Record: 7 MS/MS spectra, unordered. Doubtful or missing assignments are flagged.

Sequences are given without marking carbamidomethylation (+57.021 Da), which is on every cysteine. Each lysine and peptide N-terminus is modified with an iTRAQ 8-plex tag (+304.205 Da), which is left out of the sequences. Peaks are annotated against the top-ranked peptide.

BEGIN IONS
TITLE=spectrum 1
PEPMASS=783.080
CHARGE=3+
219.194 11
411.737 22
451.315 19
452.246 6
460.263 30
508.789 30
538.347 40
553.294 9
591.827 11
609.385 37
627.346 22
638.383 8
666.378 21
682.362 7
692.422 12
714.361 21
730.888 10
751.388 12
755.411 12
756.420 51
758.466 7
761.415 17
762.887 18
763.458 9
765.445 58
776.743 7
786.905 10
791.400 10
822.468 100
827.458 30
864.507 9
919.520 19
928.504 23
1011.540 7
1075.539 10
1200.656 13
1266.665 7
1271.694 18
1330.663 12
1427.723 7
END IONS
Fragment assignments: 451.32 = y1, 452.25 = b1, 538.35 = y2, 553.29 = b2, 609.39 = y3, 638.38 = a3, 666.38 = b3, 682.36 = y11-CH4SO++, 692.42 = y4-CH4SO, 714.36 = y11++, 730.89 = y12-CH4SO++, 756.42 = y4, 758.47 = b5-CH4SO, 761.42 = p-CH4SO+++, 762.89 = y12++, 763.46 = y5-CH4SO, 765.45 = b4, 776.74 = p-H2O+++, 791.40 = y13++, 822.47 = b5, 827.46 = y5, 864.51 = y6-CH4SO, 919.52 = b6, 928.50 = y6, 1011.54 = y7-CH4SO, 1075.54 = y7, 1200.66 = b9, 1266.67 = y10-CH4SO, 1271.69 = b10, 1330.66 = y10, 1427.72 = y11
Interpretation: M[Oxidation]TLVGPPPSAM[Oxidation]TAM[Oxidation]ASK as its M+1 isotope - very high, 99%
Observed mass: 2346.218 Da (M+1 peak)

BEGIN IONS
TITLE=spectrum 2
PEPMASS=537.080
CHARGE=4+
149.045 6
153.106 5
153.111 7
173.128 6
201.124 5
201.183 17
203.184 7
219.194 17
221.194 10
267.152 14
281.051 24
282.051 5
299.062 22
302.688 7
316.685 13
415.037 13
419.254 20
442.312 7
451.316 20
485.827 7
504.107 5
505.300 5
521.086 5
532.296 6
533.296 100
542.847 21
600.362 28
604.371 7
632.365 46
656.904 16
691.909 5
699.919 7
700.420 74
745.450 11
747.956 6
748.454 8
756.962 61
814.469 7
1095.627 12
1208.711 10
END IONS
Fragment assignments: 173.13 = LS-CO internal, 201.12 = LS internal, 419.25 = b1, 442.31 = y2++, 451.32 = y1, 485.83 = y3++, 505.30 = a2, 533.30 = b2, 542.85 = y4++, 600.36 = y5++, 604.37 = a3, 632.37 = b3, 656.90 = y6++, 691.91 = y7-NH3++, 700.42 = y7++, 745.45 = b4, 747.96 = y8-H2O++, 748.45 = y8-NH3++, 756.96 = y8++, 814.47 = b5-H2O
Interpretation: NNVLSLDNSKK as its M+1 isotope - very high, 99%
Observed mass: 2144.291 Da (M+1 peak)

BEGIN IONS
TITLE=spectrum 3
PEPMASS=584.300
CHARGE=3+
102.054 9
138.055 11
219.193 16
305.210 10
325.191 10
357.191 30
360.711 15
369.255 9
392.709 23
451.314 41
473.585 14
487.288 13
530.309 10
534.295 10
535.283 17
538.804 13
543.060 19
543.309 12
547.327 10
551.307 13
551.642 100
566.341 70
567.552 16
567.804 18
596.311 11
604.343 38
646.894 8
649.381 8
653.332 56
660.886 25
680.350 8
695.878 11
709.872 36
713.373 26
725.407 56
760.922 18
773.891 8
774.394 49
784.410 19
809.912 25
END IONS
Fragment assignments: -
Interpretation: no confident match
Observed mass: 1749.878 Da

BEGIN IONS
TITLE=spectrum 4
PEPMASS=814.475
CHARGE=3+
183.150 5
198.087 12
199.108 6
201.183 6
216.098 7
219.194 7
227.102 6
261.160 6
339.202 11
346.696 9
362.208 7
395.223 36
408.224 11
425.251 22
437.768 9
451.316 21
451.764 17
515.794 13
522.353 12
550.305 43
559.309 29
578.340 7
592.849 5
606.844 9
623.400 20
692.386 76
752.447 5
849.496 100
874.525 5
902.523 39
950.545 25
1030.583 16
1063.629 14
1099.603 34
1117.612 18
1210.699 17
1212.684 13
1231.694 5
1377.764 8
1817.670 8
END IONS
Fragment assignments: 198.09 = TN-H2O internal, 199.11 = TP internal, 216.10 = TN internal, 227.10 = PE internal, 261.16 = IF internal, 339.20 = PLQ internal, 362.21 = FLT internal, 425.25 = y5++, 451.32 = y1, 522.35 = y2, 578.34 = b3, 623.40 = y3, 692.39 = b4, 752.45 = y4, 849.50 = y5, 874.53 = a6, 902.52 = b6, 950.55 = y6, 1030.58 = b7, 1063.63 = y7, 1099.60 = b8-H2O, 1117.61 = b8, 1210.70 = y8, 1212.68 = b9-H2O, 1377.76 = b10
Interpretation: ATTNPLQSIFLTPETAK as its M+1 isotope - very high, 99%
Observed mass: 2440.403 Da (M+1 peak)

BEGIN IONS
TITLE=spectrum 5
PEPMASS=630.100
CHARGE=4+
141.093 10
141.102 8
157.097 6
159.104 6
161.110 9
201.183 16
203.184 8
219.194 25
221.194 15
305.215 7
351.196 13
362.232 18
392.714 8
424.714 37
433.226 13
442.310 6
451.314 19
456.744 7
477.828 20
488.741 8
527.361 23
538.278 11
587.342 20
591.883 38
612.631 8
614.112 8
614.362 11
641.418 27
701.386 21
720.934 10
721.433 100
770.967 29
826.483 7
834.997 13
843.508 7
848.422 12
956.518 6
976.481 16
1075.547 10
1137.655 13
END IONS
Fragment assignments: 305.22 = tag ion, 362.23 = b1, 442.31 = y2++, 451.31 = y1, 477.83 = y3++, 527.36 = y4++, 587.34 = b3, 591.88 = y5++, 641.42 = y6++, 701.39 = b4, 721.43 = y7++, 770.97 = y8++, 826.48 = y9-NH3++, 835.00 = y9++, 848.42 = b5, 976.48 = b6, 1075.55 = b7
Interpretation: GPQNM[Oxidation]QVCVEVAKK as its M+1 isotope - very high, 99%
Observed mass: 2516.371 Da (M+1 peak)

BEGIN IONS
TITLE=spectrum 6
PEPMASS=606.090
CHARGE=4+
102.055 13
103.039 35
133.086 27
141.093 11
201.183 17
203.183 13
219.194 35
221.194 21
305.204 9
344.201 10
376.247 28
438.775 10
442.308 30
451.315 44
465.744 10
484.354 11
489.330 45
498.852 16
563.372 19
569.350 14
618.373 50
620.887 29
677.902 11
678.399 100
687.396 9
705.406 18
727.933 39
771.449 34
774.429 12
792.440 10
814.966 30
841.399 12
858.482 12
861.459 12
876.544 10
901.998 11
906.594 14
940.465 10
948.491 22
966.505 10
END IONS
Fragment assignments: 102.06 = imm. E, 376.25 = b1, 442.31 = y2++, 451.32 = y1, 489.33 = b2, 498.85 = y3++, 563.37 = y4++, 618.37 = b3, 620.89 = y5++, 678.40 = y6++, 687.40 = b4-H2O, 705.41 = b4, 727.93 = y7++, 771.45 = y8++, 774.43 = b5-H2O, 792.44 = b5, 814.97 = y9++, 858.48 = y10++, 861.46 = b6-H2O, 902.00 = y11++, 948.49 = b7-H2O, 966.51 = b7
Interpretation: ALESSSSVDDELKK as its M+1 isotope - very high, 99%
Observed mass: 2420.331 Da (M+1 peak)

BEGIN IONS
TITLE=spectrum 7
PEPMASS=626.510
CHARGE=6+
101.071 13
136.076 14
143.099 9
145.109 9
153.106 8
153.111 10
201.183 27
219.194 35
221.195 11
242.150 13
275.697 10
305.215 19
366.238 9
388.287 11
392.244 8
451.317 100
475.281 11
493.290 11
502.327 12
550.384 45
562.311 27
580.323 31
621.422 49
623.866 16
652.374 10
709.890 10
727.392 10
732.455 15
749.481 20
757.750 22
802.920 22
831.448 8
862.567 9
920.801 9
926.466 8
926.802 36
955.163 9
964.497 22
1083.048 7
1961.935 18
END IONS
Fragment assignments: 101.07 = imm. Q, 136.08 = imm. Y, 242.15 = LQ internal, 275.70 = y2++, 305.22 = tag ion, 392.24 = b1, 451.32 = y1, 475.28 = b2-H2O, 493.29 = b2, 550.38 = y2, 562.31 = b3-H2O, 580.32 = b3, 621.42 = y3, 623.87 = b6++, 652.37 = b7++, 709.89 = b8++, 727.39 = b4, 732.46 = y4-NH3, 749.48 = y4, 757.75 = b13+++, 802.92 = b10++, 862.57 = y5, 926.80 = b18+++, 964.50 = b19+++
Interpretation: STSFSKGDADFSKYGDDGILQAVK as its M+1 isotope - very high, 99%
Observed mass: 3753.016 Da (M+1 peak)

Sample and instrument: Sample source (organism): Phaeodactylum tricornutum. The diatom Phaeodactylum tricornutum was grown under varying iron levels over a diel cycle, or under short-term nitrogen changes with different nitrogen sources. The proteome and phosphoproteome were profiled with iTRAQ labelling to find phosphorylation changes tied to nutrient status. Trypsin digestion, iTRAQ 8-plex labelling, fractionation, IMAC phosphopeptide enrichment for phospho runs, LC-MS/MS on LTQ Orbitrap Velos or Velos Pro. Tandem mass spectra were obtained on LTQ Orbitrap Velos.